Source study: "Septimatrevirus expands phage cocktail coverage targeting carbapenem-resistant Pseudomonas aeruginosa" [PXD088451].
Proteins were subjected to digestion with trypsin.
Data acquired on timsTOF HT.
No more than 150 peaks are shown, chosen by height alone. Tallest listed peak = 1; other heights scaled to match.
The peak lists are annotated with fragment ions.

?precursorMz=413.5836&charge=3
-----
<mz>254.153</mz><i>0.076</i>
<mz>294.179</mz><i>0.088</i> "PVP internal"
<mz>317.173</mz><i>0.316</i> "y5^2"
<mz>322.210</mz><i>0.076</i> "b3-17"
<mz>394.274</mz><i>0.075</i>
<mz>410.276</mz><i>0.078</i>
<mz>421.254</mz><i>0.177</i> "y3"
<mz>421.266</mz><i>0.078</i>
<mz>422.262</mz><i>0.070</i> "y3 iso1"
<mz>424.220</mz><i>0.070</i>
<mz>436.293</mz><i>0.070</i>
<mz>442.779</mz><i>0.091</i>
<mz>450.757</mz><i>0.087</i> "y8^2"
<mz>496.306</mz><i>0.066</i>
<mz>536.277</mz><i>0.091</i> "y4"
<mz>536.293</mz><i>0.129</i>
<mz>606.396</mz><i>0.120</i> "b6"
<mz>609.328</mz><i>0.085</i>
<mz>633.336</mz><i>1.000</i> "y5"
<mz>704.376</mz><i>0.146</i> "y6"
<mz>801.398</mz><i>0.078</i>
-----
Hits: {"LKPVPAPDFVR": "99%"}
PTMs: none
Precursor mass error: +8.6 ppm
Bond coverage: 5 of 10
Observed mass: 1237.729 Da